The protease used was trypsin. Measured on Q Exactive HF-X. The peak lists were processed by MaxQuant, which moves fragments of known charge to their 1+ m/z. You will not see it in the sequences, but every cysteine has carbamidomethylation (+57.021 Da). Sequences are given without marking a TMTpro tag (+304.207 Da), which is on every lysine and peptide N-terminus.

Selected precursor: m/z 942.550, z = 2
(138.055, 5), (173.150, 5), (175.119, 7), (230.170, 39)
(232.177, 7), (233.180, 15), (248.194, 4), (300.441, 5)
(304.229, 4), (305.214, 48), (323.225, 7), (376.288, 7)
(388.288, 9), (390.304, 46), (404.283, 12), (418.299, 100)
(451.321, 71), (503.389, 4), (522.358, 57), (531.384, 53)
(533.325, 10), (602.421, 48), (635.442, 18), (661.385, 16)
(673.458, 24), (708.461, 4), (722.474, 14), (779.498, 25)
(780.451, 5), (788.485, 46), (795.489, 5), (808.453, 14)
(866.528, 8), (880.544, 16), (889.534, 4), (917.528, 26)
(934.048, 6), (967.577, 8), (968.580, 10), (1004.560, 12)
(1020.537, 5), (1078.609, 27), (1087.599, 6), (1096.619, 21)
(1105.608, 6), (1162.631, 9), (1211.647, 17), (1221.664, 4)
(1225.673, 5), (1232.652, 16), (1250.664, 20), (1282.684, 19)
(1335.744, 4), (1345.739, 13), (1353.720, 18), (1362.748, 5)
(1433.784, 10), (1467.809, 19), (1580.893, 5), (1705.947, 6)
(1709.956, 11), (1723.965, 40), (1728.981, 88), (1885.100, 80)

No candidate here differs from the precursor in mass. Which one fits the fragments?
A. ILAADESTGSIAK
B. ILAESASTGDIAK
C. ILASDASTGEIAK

Option A, ILAADESTGSIAK. Matching the b and y ions to the spectrum gives 22 for A, 11 for B and 10 for C.

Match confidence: 0.99
Marked peaks:
tag ion 305.214
a1 390.304
b1 418.299
y1 451.321
a2 503.389
y2 522.358
b2 531.384
b3 602.421
y3 635.442
b4 673.458
y4 722.474
y5 779.498
b5 788.485
y6 880.544
a6 889.534
b6 917.528
y7 967.577
y7 13C 968.580
b7 1004.560
y8-H2O 1078.609
b8-H2O 1087.599
y8 1096.619
b8 1105.608
b9 1162.631
y9 1211.647
y10 1282.684
y11 1353.720
b11 1362.748
b12 1433.784